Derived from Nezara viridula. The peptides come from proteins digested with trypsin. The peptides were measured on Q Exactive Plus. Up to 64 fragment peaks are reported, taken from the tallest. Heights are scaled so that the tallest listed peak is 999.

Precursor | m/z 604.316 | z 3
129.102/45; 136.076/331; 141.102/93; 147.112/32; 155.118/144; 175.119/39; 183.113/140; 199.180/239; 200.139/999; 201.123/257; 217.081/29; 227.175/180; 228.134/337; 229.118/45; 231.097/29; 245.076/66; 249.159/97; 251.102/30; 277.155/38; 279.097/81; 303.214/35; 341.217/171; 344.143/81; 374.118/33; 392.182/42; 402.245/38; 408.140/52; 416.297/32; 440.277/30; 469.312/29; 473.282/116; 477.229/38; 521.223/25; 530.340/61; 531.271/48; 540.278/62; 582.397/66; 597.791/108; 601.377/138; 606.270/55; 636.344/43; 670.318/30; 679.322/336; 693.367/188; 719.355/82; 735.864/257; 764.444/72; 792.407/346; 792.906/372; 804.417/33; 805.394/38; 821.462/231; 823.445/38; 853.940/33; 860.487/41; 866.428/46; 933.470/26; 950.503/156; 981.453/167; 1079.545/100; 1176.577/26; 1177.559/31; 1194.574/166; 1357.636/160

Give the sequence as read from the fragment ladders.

Charge 3+ and m/z 604.316 put the neutral mass of the precursor at 1809.926 Da.

From a start of water plus a proton (19.018), the y ions read from the C-terminal end:
y1 147.112: +128.094 = K
y2 303.214: +156.102 = R
y3 416.297: +113.083 = L/I
y4 530.340: +114.043 = N
y5 601.377: +71.037 = A
y6 764.444: +163.067 = Y
y7 821.462: +57.018 = G
y8 950.503: +129.041 = E
y9 1079.545: +129.042 = E
y10 1194.574: +115.029 = D
y11 1357.636: +163.062 = Y
Remaining mass between the last y ion and MH+: 453.30 = a gap of unknown composition

Series: b; read from: N-terminus; start: a proton (1.007):
b2 228.134: +227.127 = a gap that fits A + R, or L/I + N, or Q + V (order open)
b3 341.217: +113.083 = L/I

The complement of y 1357.636 lies 113.09 from b 341.217: L/I

Putting the steps together: <227.127>LLYDEEGYANLRK. This is not a full sequence. Each L may be isoleucine.

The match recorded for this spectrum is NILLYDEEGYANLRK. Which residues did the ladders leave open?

Gap 227.127 -> NI (227.127)
The peptide's calculated mass is 1809.926 Da.

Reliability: high
Matched peaks: a2 = 200.139 | y13²⁺ M+1 = 792.906 | y13²⁺ = 792.407 | b2 = 228.134 | y11²⁺ = 679.322 | imm. Y = 136.076 | y12²⁺ = 735.864 | internal IL-CO = 199.180 | y7 = 821.462 | internal IL = 227.175 | b3 = 341.217 | y10 = 1194.574 | y11 = 1357.636 | y8 = 950.503 | y5 = 601.377 | y10²⁺ = 597.791 | y9 = 1079.545 | internal LY-CO = 249.159 | internal YD = 279.097 | y6 = 764.444 | internal DE = 245.076 | y9²⁺ = 540.278 | y4 = 530.340 | internal YDE = 408.140 | y9-H2O²⁺ = 531.271 | y1-H2O = 129.102 | internal LYD = 392.182 | internal LY = 277.155 | y2 = 303.214 | internal DEE = 374.118 | y1 = 147.112 | y3 = 416.297 | internal YD-CO = 251.102 | y11-H2O²⁺ = 670.318 | internal DE-CO = 217.081 | y8-NH3 = 933.470 | internal LYDE = 521.223